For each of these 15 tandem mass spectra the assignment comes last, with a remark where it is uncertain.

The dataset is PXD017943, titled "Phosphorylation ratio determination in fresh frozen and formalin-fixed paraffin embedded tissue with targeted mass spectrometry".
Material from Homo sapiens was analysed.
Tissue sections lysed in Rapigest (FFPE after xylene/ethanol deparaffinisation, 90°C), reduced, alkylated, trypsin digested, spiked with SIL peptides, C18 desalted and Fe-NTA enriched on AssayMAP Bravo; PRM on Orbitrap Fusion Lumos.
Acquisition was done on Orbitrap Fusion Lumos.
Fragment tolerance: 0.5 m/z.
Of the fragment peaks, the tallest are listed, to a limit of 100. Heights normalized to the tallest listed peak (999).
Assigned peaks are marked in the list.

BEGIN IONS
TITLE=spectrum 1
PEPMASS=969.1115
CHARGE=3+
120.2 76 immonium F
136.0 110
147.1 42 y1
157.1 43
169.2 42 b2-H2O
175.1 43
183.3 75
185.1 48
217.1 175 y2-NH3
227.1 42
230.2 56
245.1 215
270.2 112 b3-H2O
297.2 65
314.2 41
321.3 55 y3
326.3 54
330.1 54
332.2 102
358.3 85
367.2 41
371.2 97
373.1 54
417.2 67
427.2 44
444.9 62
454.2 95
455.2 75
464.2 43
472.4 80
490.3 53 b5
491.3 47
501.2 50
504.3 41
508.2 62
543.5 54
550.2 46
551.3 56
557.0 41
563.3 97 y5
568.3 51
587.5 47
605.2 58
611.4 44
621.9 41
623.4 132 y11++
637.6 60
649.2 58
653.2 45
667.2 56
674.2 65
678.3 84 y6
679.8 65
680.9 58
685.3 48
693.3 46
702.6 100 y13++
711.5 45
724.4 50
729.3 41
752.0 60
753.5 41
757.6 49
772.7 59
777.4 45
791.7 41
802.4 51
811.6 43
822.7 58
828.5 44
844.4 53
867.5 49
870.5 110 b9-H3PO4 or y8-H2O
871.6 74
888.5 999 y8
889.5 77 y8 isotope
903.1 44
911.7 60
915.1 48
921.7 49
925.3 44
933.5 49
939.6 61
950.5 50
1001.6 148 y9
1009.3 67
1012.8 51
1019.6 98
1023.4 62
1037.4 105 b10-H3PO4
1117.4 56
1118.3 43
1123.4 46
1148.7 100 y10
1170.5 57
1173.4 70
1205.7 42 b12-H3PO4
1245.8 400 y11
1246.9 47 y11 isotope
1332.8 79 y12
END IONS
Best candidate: VSTTTDS(+79.97)PVS(+79.97)PAQAASPFIPLDELSSK, probability 65%; alternatively VSTTTDSPVS(+79.97)PAQAAS(+79.97)PFIPLDELSSK, probability 5%; alternatively VS(+79.97)TTTDSPVS(+79.97)PAQAASPFIPLDELSSK, probability 5%

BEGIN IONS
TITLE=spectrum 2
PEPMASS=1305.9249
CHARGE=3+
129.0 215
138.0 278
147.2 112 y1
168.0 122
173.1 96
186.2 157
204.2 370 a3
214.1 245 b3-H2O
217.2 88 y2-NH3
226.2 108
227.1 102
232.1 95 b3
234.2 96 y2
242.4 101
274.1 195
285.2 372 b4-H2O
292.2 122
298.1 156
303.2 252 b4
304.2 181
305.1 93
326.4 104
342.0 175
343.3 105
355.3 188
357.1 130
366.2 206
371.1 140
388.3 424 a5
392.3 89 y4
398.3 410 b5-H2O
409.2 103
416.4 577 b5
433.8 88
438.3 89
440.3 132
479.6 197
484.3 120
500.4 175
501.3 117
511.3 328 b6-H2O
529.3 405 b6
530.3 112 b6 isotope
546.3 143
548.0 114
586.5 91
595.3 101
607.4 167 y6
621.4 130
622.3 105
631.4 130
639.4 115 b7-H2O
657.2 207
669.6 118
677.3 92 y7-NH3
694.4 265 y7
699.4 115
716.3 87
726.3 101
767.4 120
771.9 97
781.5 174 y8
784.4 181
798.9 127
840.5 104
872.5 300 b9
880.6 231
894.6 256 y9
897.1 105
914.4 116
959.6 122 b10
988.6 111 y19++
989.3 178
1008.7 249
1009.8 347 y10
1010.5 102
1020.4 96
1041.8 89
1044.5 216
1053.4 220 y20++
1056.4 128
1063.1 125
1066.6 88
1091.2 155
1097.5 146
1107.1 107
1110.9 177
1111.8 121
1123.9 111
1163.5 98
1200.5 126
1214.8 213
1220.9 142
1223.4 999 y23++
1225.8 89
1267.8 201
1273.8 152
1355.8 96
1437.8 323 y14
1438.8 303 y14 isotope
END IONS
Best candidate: SGSALLQSQSS(+79.97)TEDPKDEPAELKPDSEDLSSQSSASK, probability 40%; alternatively SGSALLQSQSST(+79.97)EDPKDEPAELKPDSEDLSSQSSASK, probability 30%; alternatively SGSALLQSQS(+79.97)STEDPKDEPAELKPDSEDLSSQSSASK, probability 20%
Species: Homo sapiens

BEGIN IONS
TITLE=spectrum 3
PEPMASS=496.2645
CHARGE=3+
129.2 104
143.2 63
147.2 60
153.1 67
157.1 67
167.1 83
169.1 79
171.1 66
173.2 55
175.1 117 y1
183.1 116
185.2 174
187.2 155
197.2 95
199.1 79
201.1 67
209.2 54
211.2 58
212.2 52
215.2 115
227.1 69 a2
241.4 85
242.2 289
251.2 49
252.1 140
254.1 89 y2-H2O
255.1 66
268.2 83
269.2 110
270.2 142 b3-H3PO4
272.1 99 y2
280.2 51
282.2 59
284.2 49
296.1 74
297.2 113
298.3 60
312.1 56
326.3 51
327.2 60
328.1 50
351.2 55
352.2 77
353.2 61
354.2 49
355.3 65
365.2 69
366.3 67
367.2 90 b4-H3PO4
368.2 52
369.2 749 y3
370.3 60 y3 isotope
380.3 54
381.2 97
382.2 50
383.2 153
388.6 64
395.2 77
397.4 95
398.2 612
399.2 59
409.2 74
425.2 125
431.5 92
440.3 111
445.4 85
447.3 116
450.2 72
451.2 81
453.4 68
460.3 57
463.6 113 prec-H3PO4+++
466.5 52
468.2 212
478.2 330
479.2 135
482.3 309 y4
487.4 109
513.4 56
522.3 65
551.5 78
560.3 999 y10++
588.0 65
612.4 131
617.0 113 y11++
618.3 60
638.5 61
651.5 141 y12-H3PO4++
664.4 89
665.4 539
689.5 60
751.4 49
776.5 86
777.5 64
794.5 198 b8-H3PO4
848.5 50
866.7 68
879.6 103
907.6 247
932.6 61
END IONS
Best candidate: SS(+79.97)LPRPSSILPPR, probability 80%; alternatively S(+79.97)SLPRPSSILPPR, probability 20%
Species: Homo sapiens

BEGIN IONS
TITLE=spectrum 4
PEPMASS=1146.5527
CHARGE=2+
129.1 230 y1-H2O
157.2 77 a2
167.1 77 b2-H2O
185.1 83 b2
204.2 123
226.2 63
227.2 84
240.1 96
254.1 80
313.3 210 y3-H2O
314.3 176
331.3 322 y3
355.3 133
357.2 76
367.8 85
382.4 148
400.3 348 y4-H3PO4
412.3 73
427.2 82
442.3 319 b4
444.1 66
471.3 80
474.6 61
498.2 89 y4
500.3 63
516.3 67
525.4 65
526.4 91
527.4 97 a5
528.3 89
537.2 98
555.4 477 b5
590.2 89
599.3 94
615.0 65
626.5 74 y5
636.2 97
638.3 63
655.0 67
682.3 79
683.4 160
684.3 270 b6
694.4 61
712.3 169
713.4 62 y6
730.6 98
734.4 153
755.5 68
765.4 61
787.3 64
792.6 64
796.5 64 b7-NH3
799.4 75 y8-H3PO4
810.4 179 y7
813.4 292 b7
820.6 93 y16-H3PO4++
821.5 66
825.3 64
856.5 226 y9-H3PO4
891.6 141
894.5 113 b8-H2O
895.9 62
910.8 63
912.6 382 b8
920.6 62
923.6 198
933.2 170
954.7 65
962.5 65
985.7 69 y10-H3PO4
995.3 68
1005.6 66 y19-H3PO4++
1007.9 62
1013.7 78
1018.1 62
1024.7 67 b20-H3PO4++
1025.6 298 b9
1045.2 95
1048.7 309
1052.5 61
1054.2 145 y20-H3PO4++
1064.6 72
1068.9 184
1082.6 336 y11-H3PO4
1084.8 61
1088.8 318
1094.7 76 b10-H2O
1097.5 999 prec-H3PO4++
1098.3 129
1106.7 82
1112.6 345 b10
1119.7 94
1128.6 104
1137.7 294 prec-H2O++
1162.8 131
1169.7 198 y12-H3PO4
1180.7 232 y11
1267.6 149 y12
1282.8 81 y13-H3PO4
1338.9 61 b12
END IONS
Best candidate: SPEKIEEVLSPEGSPSKS(+79.97)PSK, probability 98%
Species: Homo sapiens; Residues whose order the peaks leave open: S1-P2, E3-K4, P11-E12, G13-S14, P19-K21

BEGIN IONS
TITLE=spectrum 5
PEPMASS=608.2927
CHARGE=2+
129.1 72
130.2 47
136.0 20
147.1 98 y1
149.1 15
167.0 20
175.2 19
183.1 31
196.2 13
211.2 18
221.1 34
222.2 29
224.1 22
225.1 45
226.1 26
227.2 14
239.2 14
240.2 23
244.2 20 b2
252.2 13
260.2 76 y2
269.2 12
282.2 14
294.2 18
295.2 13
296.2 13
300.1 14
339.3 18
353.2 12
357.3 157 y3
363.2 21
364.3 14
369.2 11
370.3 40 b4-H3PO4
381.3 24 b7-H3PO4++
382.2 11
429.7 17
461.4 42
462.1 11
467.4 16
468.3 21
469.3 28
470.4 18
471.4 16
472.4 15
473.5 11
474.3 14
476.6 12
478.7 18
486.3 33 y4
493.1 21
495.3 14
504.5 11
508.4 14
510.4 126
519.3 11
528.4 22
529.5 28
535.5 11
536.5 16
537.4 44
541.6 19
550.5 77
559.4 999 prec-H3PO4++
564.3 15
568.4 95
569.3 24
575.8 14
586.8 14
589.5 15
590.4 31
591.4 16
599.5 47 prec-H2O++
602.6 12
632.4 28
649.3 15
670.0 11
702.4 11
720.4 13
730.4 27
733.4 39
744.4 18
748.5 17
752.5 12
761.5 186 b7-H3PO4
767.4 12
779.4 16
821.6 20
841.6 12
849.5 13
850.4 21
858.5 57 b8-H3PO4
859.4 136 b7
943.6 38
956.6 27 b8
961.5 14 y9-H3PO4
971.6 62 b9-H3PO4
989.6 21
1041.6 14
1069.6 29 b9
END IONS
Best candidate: RSGS(+79.97)VYEPLK, probability 85%; alternatively RS(+79.97)GSVYEPLK, probability 10%
Species: Homo sapiens; Residues whose order the peaks leave open: R1-S2, G3-Y6

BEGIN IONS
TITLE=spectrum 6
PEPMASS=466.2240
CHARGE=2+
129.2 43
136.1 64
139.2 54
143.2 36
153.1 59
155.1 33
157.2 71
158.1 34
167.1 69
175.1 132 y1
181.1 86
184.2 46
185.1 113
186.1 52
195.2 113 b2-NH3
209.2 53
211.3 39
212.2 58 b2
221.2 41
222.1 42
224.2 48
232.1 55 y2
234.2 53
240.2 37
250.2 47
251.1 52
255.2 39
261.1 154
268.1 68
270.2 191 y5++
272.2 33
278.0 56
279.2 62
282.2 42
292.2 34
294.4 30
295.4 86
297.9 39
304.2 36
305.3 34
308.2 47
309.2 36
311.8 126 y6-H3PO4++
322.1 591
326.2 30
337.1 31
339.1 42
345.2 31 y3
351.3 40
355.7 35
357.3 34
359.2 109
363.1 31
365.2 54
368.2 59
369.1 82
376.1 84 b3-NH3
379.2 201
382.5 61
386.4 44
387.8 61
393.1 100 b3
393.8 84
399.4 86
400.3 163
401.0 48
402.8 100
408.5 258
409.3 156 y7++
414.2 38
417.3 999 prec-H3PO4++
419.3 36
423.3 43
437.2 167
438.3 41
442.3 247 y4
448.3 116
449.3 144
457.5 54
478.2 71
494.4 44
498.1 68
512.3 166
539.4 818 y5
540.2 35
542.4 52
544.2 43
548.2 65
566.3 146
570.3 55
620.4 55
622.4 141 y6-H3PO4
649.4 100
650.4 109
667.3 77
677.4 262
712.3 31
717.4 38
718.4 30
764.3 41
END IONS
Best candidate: NPT(+79.97)PPIGR, probability 90%
Residues whose order the peaks leave open: none

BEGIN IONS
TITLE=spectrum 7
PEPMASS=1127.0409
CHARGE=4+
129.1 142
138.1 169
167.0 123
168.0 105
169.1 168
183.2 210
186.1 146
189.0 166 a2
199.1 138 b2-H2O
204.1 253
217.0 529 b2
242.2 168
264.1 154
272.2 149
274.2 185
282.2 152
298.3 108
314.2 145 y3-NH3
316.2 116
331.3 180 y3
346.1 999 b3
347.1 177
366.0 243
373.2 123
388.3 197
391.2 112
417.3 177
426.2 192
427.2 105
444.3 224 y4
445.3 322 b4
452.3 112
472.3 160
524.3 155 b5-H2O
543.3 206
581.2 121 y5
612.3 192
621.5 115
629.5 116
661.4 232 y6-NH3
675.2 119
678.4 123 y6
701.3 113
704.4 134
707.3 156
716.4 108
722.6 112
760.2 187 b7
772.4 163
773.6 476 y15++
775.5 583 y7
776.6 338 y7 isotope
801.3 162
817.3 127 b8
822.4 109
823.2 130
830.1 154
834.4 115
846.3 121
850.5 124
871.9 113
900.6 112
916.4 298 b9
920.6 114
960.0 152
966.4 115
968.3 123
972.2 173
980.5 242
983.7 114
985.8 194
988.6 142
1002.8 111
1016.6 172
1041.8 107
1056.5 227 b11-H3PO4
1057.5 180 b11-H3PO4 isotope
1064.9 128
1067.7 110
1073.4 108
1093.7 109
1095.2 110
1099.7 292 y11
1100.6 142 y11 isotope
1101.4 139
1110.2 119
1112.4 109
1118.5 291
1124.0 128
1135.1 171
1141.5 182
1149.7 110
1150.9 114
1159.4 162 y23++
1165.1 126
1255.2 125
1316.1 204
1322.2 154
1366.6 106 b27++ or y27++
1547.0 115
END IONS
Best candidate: SEEVPAFGVAS(+79.97)PPPLTDTPDTTANAEGDLPTTM(+15.99)GGPLPPHLALK, probability 55%; alternatively SEEVPAFGVASPPPLTDT(+79.97)PDTTANAEGDLPTTM(+15.99)GGPLPPHLALK, probability 30%; alternatively SEEVPAFGVASPPPLT(+79.97)DTPDTTANAEGDLPTTM(+15.99)GGPLPPHLALK, probability 10%
Species: Homo sapiens

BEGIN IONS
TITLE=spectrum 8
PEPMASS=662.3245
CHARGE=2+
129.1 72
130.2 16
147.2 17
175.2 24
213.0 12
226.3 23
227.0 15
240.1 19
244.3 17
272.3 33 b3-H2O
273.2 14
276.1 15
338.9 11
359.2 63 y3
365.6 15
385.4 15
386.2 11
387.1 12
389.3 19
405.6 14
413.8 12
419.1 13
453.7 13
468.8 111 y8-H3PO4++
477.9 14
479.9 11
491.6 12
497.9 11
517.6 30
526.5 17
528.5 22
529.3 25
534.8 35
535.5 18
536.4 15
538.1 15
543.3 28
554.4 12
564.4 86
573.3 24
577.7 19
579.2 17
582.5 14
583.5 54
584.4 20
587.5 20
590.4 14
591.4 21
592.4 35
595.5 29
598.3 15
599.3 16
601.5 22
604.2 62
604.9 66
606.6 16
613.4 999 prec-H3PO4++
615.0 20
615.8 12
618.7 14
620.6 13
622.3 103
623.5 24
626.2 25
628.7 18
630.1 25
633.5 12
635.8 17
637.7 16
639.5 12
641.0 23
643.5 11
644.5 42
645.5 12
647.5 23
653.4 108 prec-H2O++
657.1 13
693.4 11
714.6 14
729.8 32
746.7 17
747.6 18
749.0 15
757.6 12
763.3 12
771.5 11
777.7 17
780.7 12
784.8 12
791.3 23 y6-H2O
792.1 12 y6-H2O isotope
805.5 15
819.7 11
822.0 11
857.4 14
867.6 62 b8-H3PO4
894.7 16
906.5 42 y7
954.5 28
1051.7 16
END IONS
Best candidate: SSDKPIRT(+79.97)PSR, probability 85%
Species: Homo sapiens; Residues whose order the peaks leave open: S1-K4, P5-T8, P9-R11

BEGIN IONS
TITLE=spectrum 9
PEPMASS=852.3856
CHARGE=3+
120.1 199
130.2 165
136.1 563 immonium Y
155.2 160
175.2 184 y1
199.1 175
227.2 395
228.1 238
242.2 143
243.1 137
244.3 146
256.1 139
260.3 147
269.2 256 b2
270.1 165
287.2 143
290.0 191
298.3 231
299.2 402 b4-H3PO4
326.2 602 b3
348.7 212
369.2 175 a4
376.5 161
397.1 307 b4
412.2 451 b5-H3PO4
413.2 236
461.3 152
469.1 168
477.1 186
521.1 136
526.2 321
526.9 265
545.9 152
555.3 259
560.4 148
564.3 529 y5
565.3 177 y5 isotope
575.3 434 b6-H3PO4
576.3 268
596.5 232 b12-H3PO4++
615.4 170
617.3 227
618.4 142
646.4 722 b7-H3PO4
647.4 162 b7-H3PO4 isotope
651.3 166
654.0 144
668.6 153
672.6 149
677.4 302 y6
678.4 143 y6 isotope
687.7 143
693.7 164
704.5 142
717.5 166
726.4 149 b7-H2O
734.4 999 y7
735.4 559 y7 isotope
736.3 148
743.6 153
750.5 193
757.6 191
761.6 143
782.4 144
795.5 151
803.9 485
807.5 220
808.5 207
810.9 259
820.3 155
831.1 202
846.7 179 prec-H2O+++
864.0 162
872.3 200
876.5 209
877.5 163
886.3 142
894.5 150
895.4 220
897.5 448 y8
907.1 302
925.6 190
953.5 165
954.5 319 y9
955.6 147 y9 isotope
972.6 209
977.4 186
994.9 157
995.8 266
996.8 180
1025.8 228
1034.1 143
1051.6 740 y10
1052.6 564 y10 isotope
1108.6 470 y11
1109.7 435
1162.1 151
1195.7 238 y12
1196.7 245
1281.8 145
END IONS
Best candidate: S(+79.97)TGALYAPEVYGASGPGYGISQSSR, probability 65%; alternatively ST(+79.97)GALYAPEVYGASGPGYGISQSSR, probability 30%
Species: Homo sapiens

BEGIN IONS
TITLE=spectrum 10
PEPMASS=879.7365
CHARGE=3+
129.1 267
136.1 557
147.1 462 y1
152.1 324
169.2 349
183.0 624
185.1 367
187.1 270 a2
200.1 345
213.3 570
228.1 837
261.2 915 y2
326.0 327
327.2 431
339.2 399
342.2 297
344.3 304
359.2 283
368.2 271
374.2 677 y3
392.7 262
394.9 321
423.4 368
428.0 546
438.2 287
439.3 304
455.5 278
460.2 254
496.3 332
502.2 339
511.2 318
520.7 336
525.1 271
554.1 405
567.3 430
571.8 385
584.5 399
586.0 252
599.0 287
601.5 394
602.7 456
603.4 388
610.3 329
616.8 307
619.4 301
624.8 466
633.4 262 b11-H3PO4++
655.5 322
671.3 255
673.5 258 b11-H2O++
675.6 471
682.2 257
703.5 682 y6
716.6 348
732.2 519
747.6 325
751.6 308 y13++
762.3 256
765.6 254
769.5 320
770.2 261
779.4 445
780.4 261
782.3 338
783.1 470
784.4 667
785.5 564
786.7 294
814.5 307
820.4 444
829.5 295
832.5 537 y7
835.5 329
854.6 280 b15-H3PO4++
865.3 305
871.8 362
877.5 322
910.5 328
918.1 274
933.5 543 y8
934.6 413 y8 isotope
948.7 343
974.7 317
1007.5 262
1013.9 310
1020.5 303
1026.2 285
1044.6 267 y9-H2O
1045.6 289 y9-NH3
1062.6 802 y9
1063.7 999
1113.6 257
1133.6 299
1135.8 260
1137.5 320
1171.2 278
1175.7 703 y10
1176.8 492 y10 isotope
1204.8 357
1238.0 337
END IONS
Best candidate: LTQTS(+79.97)S(+79.97)TEQLNVLETETEVLNK, probability 15%; alternatively LTQTS(+79.97)ST(+79.97)EQLNVLETETEVLNK, probability 10%; alternatively LT(+79.97)QTSS(+79.97)TEQLNVLETETEVLNK, probability 10%; alternatively LTQT(+79.97)SS(+79.97)TEQLNVLETETEVLNK, probability 10%

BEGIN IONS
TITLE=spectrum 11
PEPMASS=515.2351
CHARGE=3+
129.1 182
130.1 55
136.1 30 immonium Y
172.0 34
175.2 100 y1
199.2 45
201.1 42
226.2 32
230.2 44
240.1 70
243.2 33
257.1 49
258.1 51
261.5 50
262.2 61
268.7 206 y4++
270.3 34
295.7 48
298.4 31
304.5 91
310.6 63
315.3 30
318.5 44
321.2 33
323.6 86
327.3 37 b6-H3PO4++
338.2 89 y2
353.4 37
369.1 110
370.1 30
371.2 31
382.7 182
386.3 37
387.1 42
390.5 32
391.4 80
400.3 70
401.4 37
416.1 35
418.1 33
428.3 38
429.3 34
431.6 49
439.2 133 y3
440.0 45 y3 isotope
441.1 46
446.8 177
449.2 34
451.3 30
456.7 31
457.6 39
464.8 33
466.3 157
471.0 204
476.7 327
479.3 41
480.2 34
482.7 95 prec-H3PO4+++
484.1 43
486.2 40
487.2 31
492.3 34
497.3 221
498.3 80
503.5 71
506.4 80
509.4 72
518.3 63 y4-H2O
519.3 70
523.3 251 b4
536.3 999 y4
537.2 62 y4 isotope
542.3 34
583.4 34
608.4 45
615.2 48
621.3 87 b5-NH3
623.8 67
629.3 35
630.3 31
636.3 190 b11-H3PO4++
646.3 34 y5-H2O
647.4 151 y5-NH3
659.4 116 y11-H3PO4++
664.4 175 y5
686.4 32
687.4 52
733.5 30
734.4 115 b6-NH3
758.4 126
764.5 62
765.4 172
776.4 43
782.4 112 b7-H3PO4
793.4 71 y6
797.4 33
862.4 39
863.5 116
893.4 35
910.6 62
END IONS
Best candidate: QAS(+79.97)RDLEQPTYR, probability 99%
Species: Homo sapiens; Residues whose order the peaks leave open: Q1-R4, D5-L6

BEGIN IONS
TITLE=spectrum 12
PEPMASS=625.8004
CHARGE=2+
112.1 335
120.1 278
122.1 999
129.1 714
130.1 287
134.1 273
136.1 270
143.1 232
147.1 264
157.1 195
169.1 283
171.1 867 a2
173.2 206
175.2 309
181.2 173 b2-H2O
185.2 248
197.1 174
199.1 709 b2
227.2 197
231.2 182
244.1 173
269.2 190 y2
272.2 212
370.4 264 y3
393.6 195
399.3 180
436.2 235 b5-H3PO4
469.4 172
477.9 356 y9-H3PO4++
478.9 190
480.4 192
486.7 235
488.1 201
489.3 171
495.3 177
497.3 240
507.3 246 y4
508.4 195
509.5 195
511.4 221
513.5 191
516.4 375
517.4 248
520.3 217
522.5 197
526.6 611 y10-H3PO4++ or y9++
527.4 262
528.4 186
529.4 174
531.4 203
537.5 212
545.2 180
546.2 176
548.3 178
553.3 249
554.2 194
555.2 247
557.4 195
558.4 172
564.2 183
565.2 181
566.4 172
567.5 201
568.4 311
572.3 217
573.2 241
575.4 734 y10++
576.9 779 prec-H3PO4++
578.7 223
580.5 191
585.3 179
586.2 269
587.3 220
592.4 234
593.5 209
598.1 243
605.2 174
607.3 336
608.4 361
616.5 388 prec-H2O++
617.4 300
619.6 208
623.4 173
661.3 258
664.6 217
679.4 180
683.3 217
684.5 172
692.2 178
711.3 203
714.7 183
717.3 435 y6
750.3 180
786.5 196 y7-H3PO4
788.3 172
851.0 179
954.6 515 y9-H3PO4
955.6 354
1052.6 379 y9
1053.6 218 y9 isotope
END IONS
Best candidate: TPPAS(+79.97)PLHTHI, probability 99%
Species: Homo sapiens; Residues whose order the peaks leave open: P3-S5, P6-L7, H10-I11

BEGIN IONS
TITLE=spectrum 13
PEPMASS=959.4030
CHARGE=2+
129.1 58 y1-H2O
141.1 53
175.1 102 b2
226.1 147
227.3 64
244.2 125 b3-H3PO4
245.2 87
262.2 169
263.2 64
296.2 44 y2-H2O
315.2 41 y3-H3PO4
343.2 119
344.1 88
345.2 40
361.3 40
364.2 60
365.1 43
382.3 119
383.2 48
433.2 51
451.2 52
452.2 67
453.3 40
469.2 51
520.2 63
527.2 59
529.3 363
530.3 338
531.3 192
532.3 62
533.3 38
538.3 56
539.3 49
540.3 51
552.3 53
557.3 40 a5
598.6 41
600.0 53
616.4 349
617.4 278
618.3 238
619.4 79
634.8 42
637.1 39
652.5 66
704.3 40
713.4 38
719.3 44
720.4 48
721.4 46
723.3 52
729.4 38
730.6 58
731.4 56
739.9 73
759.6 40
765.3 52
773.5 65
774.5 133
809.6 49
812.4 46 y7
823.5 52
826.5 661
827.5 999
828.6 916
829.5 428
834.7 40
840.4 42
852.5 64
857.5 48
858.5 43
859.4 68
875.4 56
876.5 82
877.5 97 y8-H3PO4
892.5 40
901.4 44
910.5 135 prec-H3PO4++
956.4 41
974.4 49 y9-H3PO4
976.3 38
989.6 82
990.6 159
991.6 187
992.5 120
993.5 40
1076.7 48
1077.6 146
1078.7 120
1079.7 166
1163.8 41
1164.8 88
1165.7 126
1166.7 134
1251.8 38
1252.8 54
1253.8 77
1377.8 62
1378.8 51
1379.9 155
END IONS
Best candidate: SSS(+79.97)SRSSSPYSKSPVS(+79.97)K, probability 55%; alternatively S(+79.97)SSSRSSSPYSKSPVS(+79.97)K, probability 10%; alternatively SSSS(+79.97)RSSSPYSKSPVS(+79.97)K, probability 5%

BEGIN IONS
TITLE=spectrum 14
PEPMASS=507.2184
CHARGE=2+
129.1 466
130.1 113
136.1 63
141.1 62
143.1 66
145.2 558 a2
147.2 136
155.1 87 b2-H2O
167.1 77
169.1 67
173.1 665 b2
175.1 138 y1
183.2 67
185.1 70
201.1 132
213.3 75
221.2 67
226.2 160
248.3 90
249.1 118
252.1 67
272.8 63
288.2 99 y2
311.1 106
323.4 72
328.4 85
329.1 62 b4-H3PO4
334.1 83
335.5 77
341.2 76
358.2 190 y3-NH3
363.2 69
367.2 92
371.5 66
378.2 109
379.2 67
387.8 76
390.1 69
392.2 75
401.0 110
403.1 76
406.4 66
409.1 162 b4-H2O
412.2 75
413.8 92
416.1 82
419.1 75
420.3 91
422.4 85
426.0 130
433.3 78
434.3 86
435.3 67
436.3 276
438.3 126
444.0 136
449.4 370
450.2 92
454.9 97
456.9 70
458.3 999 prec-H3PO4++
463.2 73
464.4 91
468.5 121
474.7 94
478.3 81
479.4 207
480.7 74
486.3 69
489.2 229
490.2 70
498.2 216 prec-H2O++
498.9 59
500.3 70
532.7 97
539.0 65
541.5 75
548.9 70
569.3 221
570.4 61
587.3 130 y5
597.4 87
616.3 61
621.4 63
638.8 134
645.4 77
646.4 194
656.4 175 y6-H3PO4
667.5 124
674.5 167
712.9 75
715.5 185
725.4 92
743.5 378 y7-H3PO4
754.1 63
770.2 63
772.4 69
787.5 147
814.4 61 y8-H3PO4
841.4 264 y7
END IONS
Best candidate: TASS(+79.97)PDSLR, probability 65%; alternatively TAS(+79.97)SPDSLR, probability 30%

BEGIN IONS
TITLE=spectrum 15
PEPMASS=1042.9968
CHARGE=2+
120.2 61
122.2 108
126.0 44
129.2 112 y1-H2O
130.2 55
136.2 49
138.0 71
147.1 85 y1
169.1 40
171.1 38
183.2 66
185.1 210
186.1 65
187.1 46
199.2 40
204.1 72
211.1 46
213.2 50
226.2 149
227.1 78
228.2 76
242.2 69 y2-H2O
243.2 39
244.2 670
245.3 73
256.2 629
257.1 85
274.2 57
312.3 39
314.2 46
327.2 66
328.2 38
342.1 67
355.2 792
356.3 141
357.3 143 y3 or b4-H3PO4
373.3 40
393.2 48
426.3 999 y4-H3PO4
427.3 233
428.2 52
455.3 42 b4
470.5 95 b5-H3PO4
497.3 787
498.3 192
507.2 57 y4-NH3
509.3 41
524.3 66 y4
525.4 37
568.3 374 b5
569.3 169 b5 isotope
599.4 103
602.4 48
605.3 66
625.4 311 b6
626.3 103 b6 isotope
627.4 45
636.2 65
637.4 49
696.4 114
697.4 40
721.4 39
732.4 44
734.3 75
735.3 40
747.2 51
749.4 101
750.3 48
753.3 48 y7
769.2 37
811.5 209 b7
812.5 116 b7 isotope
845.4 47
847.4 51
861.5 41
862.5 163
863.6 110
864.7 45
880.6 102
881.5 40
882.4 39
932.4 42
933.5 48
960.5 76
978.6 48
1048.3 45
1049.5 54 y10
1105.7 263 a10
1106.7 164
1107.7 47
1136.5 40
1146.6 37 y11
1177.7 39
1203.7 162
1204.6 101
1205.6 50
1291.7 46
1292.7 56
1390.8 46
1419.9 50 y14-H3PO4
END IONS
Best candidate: S(+79.97)SISLGWKPPAKDGGS(+79.97)PIK, probability 85%; alternatively S(+79.97)SISLGWKPPAKDGGS(+79.97)IPK, probability 5%
Species: Homo sapiens; Residues whose order the peaks leave open: S1-S4, P10-K12, D13-G15, S16-I18